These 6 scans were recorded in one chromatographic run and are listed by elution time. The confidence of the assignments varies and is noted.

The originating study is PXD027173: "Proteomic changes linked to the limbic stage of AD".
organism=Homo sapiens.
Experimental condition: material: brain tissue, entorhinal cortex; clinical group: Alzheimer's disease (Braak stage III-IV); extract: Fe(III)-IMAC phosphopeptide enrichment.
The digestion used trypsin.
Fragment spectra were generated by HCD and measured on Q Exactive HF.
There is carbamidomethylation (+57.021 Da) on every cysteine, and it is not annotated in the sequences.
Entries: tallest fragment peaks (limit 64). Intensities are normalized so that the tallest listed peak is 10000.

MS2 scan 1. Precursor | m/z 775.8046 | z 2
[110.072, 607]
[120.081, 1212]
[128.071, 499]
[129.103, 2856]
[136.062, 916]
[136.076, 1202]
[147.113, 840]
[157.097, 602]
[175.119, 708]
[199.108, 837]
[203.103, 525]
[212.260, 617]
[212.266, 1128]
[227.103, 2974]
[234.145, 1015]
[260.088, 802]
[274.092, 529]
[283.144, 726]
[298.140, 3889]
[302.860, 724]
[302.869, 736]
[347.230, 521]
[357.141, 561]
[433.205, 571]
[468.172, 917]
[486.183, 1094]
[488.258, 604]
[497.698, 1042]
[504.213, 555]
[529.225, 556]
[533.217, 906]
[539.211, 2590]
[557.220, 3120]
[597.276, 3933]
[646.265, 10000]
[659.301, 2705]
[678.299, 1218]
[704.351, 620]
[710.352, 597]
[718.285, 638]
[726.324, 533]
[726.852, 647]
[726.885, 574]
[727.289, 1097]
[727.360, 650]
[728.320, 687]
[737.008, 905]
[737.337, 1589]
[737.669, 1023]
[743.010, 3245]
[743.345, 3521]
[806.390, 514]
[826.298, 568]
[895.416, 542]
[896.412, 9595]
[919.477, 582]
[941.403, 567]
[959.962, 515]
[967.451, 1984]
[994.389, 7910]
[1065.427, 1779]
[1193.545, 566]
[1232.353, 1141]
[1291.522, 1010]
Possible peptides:
  DGSPEAPAS(+79.97)PEREE (confident, 99%)
Calculated mass: 1549.5934 Da
Precursor mass error: +0.8 ppm
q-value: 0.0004
What each peak is:
[110.072, 607] <n/a>
[120.081, 1212] <n/a>
[128.071, 499] <n/a>
[129.103, 2856] <n/a>
[136.062, 916] <n/a>
[136.076, 1202] <n/a>
[147.113, 840] <n/a>
[157.097, 602] <n/a>
[175.119, 708] <n/a>
[199.108, 837] <int(PE-CO)>
[203.103, 525] <n/a>
[212.260, 617] <n/a>
[212.266, 1128] <n/a>
[227.103, 2974] <int(PE)>
[234.145, 1015] <n/a>
[260.088, 802] <b3>
[274.092, 529] <n/a>
[283.144, 726] <n/a>
[298.140, 3889] <int(PEA)>
[302.860, 724] <n/a>
[302.869, 736] <n/a>
[347.230, 521] <n/a>
[357.141, 561] <b4>
[433.205, 571] <y3>
[468.172, 917] <b5-H2O>
[486.183, 1094] <b5>
[488.258, 604] <n/a>
[497.698, 1042] <y8++>
[504.213, 555] <n/a>
[529.225, 556] <a6>
[533.217, 906] <y9++>
[539.211, 2590] <b6-H2O>
[557.220, 3120] <b6>
[597.276, 3933] <y11-H3PO4++>
[646.265, 10000] <y11++>
[659.301, 2705] <y5>
[678.299, 1218] <n/a>
[704.351, 620] <n/a>
[710.352, 597] <n/a>
[718.285, 638] <y13++>
[726.324, 533] <n/a>
[726.852, 647] <n/a>
[726.885, 574] <n/a>
[727.289, 1097] <n/a>
[727.360, 650] <n/a>
[728.320, 687] <y6-H3PO4>
[737.008, 905] <n/a>
[737.337, 1589] <n/a>
[737.669, 1023] <n/a>
[743.010, 3245] <n/a>
[743.345, 3521] <n/a>
[806.390, 514] <n/a>
[826.298, 568] <y6>
[895.416, 542] <n/a>
[896.412, 9595] <y8-H3PO4>
[919.477, 582] <n/a>
[941.403, 567] <n/a>
[959.962, 515] <n/a>
[967.451, 1984] <y9-H3PO4>
[994.389, 7910] <y8>
[1065.427, 1779] <y9>
[1193.545, 566] <y11-H3PO4>
[1232.353, 1141] <n/a>
[1291.522, 1010] <y11>

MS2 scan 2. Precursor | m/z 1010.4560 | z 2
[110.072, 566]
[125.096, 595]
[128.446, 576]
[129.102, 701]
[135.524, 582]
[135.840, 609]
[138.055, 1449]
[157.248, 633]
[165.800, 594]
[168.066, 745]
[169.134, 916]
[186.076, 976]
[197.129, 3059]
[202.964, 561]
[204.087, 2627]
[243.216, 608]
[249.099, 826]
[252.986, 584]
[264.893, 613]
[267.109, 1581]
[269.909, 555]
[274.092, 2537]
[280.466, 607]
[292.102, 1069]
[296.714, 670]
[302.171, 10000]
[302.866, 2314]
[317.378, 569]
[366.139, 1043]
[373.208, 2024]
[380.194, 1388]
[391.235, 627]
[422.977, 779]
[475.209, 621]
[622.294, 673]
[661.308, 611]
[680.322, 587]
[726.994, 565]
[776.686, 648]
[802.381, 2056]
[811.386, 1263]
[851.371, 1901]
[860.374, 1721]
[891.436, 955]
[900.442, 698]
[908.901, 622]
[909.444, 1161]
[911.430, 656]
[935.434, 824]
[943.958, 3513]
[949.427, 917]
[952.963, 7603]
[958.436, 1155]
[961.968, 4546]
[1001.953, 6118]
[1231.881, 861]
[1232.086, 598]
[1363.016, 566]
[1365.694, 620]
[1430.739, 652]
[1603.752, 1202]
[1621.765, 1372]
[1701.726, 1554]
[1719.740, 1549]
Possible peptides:
  EHLNQGSSQET(+79.97)DKLAPVS (unlikely, 25%)
  EHLNQGSS(+79.97)QETDKLAPVS (unlikely, 20%)
  EHLNQGS(+79.97)SQETDKLAPVS (unlikely, 20%)
  none of these (unlikely, 35%)
Same sequence; the site is what is uncertain.
What each peak is under the best match:
[110.072, 566] <imm(H)>
[125.096, 595] <n/a>
[128.446, 576] <n/a>
[129.102, 701] <n/a>
[135.524, 582] <n/a>
[135.840, 609] <n/a>
[138.055, 1449] <n/a>
[157.248, 633] <n/a>
[165.800, 594] <n/a>
[168.066, 745] <n/a>
[169.134, 916] <n/a>
[186.076, 976] <n/a>
[197.129, 3059] <n/a>
[202.964, 561] <n/a>
[204.087, 2627] <n/a>
[243.216, 608] <n/a>
[249.099, 826] <b2-H2O>
[252.986, 584] <n/a>
[264.893, 613] <n/a>
[267.109, 1581] <b2>
[269.909, 555] <n/a>
[274.092, 2537] <n/a>
[280.466, 607] <n/a>
[292.102, 1069] <n/a>
[296.714, 670] <n/a>
[302.171, 10000] <y3>
[302.866, 2314] <n/a>
[317.378, 569] <n/a>
[366.139, 1043] <n/a>
[373.208, 2024] <y4>
[380.194, 1388] <b3>
[391.235, 627] <n/a>
[422.977, 779] <n/a>
[475.209, 621] <n/a>
[622.294, 673] <b5>
[661.308, 611] <b6-H2O>
[680.322, 587] <n/a>
[726.994, 565] <n/a>
[776.686, 648] <n/a>
[802.381, 2056] <n/a>
[811.386, 1263] <n/a>
[851.371, 1901] <n/a>
[860.374, 1721] <n/a>
[891.436, 955] <n/a>
[900.442, 698] <n/a>
[908.901, 622] <n/a>
[909.444, 1161] <n/a>
[911.430, 656] <n/a>
[935.434, 824] <n/a>
[943.958, 3513] <n/a>
[949.427, 917] <b17-NH3++>
[952.963, 7603] <n/a>
[958.436, 1155] <n/a>
[961.968, 4546] <n/a>
[1001.953, 6118] <n/a>
[1231.881, 861] <n/a>
[1232.086, 598] <n/a>
[1363.016, 566] <n/a>
[1365.694, 620] <n/a>
[1430.739, 652] <n/a>
[1603.752, 1202] <n/a>
[1621.765, 1372] <n/a>
[1701.726, 1554] <b15-NH3>
[1719.740, 1549] <n/a>

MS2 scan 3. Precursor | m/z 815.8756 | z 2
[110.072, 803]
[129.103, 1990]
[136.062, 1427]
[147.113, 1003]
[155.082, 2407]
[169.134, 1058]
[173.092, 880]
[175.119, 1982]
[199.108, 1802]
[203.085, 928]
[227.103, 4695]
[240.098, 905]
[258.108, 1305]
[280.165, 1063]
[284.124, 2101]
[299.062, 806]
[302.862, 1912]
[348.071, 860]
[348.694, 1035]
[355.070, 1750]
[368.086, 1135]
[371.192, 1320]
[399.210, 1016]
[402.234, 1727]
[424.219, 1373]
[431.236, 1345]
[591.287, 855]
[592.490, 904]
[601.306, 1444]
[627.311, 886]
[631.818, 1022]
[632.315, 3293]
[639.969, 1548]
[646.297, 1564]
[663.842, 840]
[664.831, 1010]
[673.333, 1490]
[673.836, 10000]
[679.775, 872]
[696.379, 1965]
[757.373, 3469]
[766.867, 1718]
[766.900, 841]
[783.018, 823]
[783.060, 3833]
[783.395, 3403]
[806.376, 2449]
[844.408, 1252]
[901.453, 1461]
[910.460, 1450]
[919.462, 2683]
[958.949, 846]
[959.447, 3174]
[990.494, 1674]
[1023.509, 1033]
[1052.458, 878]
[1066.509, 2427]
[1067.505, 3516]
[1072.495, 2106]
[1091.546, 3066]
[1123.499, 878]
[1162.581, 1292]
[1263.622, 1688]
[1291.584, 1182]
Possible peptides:
  TSS(+79.97)IATALNTSGAGGSR (possible, 40%)
  TS(+79.97)SIATALNTSGAGGSR (unlikely, 35%)
  T(+79.97)SSIATALNTSGAGGSR (unlikely, 25%)
Same sequence; the site is what is uncertain.
What each peak is under the best match:
[110.072, 803] <n/a>
[129.103, 1990] <n/a>
[136.062, 1427] <n/a>
[147.113, 1003] <n/a>
[155.082, 2407] <n/a>
[169.134, 1058] <n/a>
[173.092, 880] <n/a>
[175.119, 1982] <y1>
[199.108, 1802] <n/a>
[203.085, 928] <n/a>
[227.103, 4695] <n/a>
[240.098, 905] <n/a>
[258.108, 1305] <b3-H3PO4>
[280.165, 1063] <n/a>
[284.124, 2101] <n/a>
[299.062, 806] <n/a>
[302.862, 1912] <n/a>
[348.071, 860] <n/a>
[348.694, 1035] <n/a>
[355.070, 1750] <n/a>
[368.086, 1135] <n/a>
[371.192, 1320] <b4-H3PO4>
[399.210, 1016] <n/a>
[402.234, 1727] <n/a>
[424.219, 1373] <n/a>
[431.236, 1345] <n/a>
[591.287, 855] <y7>
[592.490, 904] <n/a>
[601.306, 1444] <n/a>
[627.311, 886] <n/a>
[631.818, 1022] <n/a>
[632.315, 3293] <n/a>
[639.969, 1548] <n/a>
[646.297, 1564] <n/a>
[663.842, 840] <n/a>
[664.831, 1010] <n/a>
[673.333, 1490] <n/a>
[673.836, 10000] <n/a>
[679.775, 872] <n/a>
[696.379, 1965] <n/a>
[757.373, 3469] <n/a>
[766.867, 1718] <n/a>
[766.900, 841] <n/a>
[783.018, 823] <n/a>
[783.060, 3833] <n/a>
[783.395, 3403] <n/a>
[806.376, 2449] <y9>
[844.408, 1252] <n/a>
[901.453, 1461] <y10-H2O>
[910.460, 1450] <n/a>
[919.462, 2683] <y10>
[958.949, 846] <n/a>
[959.447, 3174] <n/a>
[990.494, 1674] <y11>
[1023.509, 1033] <n/a>
[1052.458, 878] <n/a>
[1066.509, 2427] <n/a>
[1067.505, 3516] <n/a>
[1072.495, 2106] <n/a>
[1091.546, 3066] <y12>
[1123.499, 878] <n/a>
[1162.581, 1292] <y13>
[1263.622, 1688] <n/a>
[1291.584, 1182] <n/a>

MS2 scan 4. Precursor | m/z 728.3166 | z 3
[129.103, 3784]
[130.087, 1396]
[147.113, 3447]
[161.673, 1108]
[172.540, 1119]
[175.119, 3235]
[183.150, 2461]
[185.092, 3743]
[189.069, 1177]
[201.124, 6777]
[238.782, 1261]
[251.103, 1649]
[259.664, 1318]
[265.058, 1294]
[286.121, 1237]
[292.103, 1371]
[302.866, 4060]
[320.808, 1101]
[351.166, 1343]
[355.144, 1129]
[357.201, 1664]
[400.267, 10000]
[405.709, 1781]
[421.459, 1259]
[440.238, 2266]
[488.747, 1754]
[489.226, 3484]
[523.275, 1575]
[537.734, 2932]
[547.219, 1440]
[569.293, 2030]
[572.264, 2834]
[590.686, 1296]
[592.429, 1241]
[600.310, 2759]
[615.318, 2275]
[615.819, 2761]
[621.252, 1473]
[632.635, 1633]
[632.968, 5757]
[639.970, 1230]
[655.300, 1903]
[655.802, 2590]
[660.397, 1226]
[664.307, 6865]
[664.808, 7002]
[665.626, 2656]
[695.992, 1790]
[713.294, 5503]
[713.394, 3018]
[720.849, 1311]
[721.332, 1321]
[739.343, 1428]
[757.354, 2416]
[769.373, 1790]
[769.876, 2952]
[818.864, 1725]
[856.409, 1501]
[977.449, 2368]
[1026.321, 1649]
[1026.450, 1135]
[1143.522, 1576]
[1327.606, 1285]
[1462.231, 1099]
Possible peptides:
  MGPSSSPIPSPS(+79.97)PS(+79.97)PTDPKR via the M+1 peak (confident, 99%)
Calculated mass: 2180.9215 Da
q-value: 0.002
What each peak is:
[129.103, 3784] <n/a>
[130.087, 1396] <n/a>
[147.113, 3447] <n/a>
[161.673, 1108] <n/a>
[172.540, 1119] <n/a>
[175.119, 3235] <y1>
[183.150, 2461] <n/a>
[185.092, 3743] <n/a>
[189.069, 1177] <b2>
[201.124, 6777] <n/a>
[238.782, 1261] <n/a>
[251.103, 1649] <n/a>
[259.664, 1318] <n/a>
[265.058, 1294] <n/a>
[286.121, 1237] <b3>
[292.103, 1371] <n/a>
[302.866, 4060] <n/a>
[320.808, 1101] <n/a>
[351.166, 1343] <n/a>
[355.144, 1129] <b4-H2O>
[357.201, 1664] <y6++>
[400.267, 10000] <y3>
[405.709, 1781] <n/a>
[421.459, 1259] <n/a>
[440.238, 2266] <y8-H3PO4++>
[488.747, 1754] <n/a>
[489.226, 3484] <y8++>
[523.275, 1575] <n/a>
[537.734, 2932] <n/a>
[547.219, 1440] <b6>
[569.293, 2030] <int(PSSSPI)>
[572.264, 2834] <y10-H3PO4++>
[590.686, 1296] <n/a>
[592.429, 1241] <n/a>
[600.310, 2759] <n/a>
[615.318, 2275] <n/a>
[615.819, 2761] <n/a>
[621.252, 1473] <y10++>
[632.635, 1633] <n/a>
[632.968, 5757] <n/a>
[639.970, 1230] <n/a>
[655.300, 1903] <n/a>
[655.802, 2590] <n/a>
[660.397, 1226] <n/a>
[664.307, 6865] <y12-H3PO4++>
[664.808, 7002] <y12-H3PO4++ isotope>
[665.626, 2656] <n/a>
[695.992, 1790] <n/a>
[713.294, 5503] <y12++>
[713.394, 3018] <y6>
[720.849, 1311] <y13-H3PO4++>
[721.332, 1321] <n/a>
[739.343, 1428] <b8-H2O>
[757.354, 2416] <b8>
[769.373, 1790] <y14-H3PO4++>
[769.876, 2952] <y14-H3PO4++ isotope>
[818.864, 1725] <n/a>
[856.409, 1501] <y16-H3PO4++>
[977.449, 2368] <y8>
[1026.321, 1649] <n/a>
[1026.450, 1135] <n/a>
[1143.522, 1576] <y10-H3PO4>
[1327.606, 1285] <y12-H3PO4>
[1462.231, 1099] <n/a>

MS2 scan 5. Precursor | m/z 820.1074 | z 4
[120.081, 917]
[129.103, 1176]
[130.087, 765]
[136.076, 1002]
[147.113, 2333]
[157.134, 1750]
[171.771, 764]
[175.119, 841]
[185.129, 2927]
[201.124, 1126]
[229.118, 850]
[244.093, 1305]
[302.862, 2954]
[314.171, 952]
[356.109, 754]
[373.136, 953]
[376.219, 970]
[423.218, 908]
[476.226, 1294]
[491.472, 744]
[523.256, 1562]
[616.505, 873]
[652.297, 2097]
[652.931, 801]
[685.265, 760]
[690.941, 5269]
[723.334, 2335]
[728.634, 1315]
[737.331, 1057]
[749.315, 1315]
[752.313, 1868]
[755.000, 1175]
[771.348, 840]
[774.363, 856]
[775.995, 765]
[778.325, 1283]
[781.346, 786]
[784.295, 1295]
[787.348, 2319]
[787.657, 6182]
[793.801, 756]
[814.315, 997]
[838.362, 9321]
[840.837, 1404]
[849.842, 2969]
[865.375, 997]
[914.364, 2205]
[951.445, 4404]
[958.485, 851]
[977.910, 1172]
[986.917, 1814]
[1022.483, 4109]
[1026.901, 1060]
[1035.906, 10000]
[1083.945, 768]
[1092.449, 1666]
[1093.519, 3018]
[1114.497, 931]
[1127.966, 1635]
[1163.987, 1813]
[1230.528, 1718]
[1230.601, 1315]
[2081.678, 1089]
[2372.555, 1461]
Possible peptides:
  KKSEPS(+79.97)S(+79.97)PDHGSSTIEQDLAALDAEM(+15.99)TQK via the M+1 peak (unlikely, 25%)
  KKS(+79.97)EPSS(+79.97)PDHGSSTIEQDLAALDAEM(+15.99)TQK via the M+1 peak (unlikely, 25%)
  KKSEPSS(+79.97)PDHGSS(+79.97)TIEQDLAALDAEM(+15.99)TQK via the M+1 peak (unlikely, 10%)
  KKSEPSS(+79.97)PDHGS(+79.97)STIEQDLAALDAEM(+15.99)TQK via the M+1 peak (unlikely, 10%)
  none of these (unlikely, 30%)
Same sequence; the site is what is uncertain.
What each peak is under the best match:
[120.081, 917] <n/a>
[129.103, 1176] <b2++>
[130.087, 765] <y1-NH3>
[136.076, 1002] <n/a>
[147.113, 2333] <y1>
[157.134, 1750] <int(LA-CO)>
[171.771, 764] <n/a>
[175.119, 841] <n/a>
[185.129, 2927] <int(LA)>
[201.124, 1126] <int(DL-CO)>
[229.118, 850] <int(DL)>
[244.093, 1305] <int(QD)>
[302.862, 2954] <n/a>
[314.171, 952] <n/a>
[356.109, 754] <n/a>
[373.136, 953] <int(EQD)>
[376.219, 970] <y3>
[423.218, 908] <n/a>
[476.226, 1294] <y8++>
[491.472, 744] <n/a>
[523.256, 1562] <y4>
[616.505, 873] <n/a>
[652.297, 2097] <y5>
[652.931, 801] <n/a>
[685.265, 760] <n/a>
[690.941, 5269] <b18+++>
[723.334, 2335] <y6>
[728.634, 1315] <b19+++>
[737.331, 1057] <n/a>
[749.315, 1315] <n/a>
[752.313, 1868] <b20+++>
[755.000, 1175] <n/a>
[771.348, 840] <n/a>
[774.363, 856] <y7-CH4SO>
[775.995, 765] <b21+++>
[778.325, 1283] <n/a>
[781.346, 786] <n/a>
[784.295, 1295] <b14-H2O++>
[787.348, 2319] <n/a>
[787.657, 6182] <n/a>
[793.801, 756] <n/a>
[814.315, 997] <n/a>
[838.362, 9321] <y7>
[840.837, 1404] <b15-H2O++>
[849.842, 2969] <b15++>
[865.375, 997] <b16-H3PO4++>
[914.364, 2205] <b16++>
[951.445, 4404] <y8>
[958.485, 851] <y9-CH4SO>
[977.910, 1172] <n/a>
[986.917, 1814] <b18-H3PO4++>
[1022.483, 4109] <y9>
[1026.901, 1060] <b18-H2O++>
[1035.906, 10000] <b18++>
[1083.945, 768] <b19-NH3++>
[1092.449, 1666] <b19++>
[1093.519, 3018] <y10>
[1114.497, 931] <b21-H3PO4++>
[1127.966, 1635] <b20++>
[1163.987, 1813] <n/a>
[1230.528, 1718] <n/a>
[1230.601, 1315] <n/a>
[2081.678, 1089] <n/a>
[2372.555, 1461] <n/a>

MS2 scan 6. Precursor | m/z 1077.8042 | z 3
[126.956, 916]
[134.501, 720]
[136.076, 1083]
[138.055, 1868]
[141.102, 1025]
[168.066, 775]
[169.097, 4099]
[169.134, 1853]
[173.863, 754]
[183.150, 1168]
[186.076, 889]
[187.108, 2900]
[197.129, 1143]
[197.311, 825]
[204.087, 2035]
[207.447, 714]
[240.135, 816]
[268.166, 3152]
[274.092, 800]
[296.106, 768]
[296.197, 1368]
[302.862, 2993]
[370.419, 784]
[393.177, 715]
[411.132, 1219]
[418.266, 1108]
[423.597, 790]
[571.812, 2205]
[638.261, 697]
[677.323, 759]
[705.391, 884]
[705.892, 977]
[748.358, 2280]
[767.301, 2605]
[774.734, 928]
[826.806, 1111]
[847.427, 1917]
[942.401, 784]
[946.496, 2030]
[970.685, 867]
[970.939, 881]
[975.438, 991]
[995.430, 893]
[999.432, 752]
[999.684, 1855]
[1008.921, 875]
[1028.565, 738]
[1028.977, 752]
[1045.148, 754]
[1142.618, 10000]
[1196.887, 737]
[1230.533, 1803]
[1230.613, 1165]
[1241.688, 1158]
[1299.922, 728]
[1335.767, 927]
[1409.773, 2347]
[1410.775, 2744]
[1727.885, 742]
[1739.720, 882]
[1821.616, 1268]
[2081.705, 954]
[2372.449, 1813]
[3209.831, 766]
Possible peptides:
  CYSVQEPS(+79.97)EDSEEEAPAVPVVVAESQSAR via the M+2 peak (possible, 50%)
  CYSVQEPSEDS(+79.97)EEEAPAVPVVVAESQSAR via the M+2 peak (possible, 40%)
Same sequence; the site is what is uncertain.
What each peak is under the best match:
[126.956, 916] <n/a>
[134.501, 720] <n/a>
[136.076, 1083] <imm(Y)>
[138.055, 1868] <n/a>
[141.102, 1025] <n/a>
[168.066, 775] <n/a>
[169.097, 4099] <n/a>
[169.134, 1853] <n/a>
[173.863, 754] <n/a>
[183.150, 1168] <n/a>
[186.076, 889] <n/a>
[187.108, 2900] <n/a>
[197.129, 1143] <n/a>
[197.311, 825] <n/a>
[204.087, 2035] <n/a>
[207.447, 714] <n/a>
[240.135, 816] <int(APA)>
[268.166, 3152] <int(PAV)>
[274.092, 800] <n/a>
[296.106, 768] <a2>
[296.197, 1368] <int(VPV)>
[302.862, 2993] <n/a>
[370.419, 784] <n/a>
[393.177, 715] <n/a>
[411.132, 1219] <b3>
[418.266, 1108] <n/a>
[423.597, 790] <n/a>
[571.812, 2205] <y11++>
[638.261, 697] <b5>
[677.323, 759] <y6>
[705.391, 884] <y14++>
[705.892, 977] <y14++ isotope>
[748.358, 2280] <y7>
[767.301, 2605] <b6>
[774.734, 928] <n/a>
[826.806, 1111] <n/a>
[847.427, 1917] <y8>
[942.401, 784] <n/a>
[946.496, 2030] <y9>
[970.685, 867] <n/a>
[970.939, 881] <n/a>
[975.438, 991] <n/a>
[995.430, 893] <n/a>
[999.432, 752] <n/a>
[999.684, 1855] <n/a>
[1008.921, 875] <n/a>
[1028.565, 738] <n/a>
[1028.977, 752] <n/a>
[1045.148, 754] <n/a>
[1142.618, 10000] <y11>
[1196.887, 737] <n/a>
[1230.533, 1803] <n/a>
[1230.613, 1165] <n/a>
[1241.688, 1158] <y12>
[1299.922, 728] <n/a>
[1335.767, 927] <n/a>
[1409.773, 2347] <y14>
[1410.775, 2744] <y14 isotope>
[1727.885, 742] <n/a>
[1739.720, 882] <n/a>
[1821.616, 1268] <n/a>
[2081.705, 954] <n/a>
[2372.449, 1813] <n/a>
[3209.831, 766] <n/a>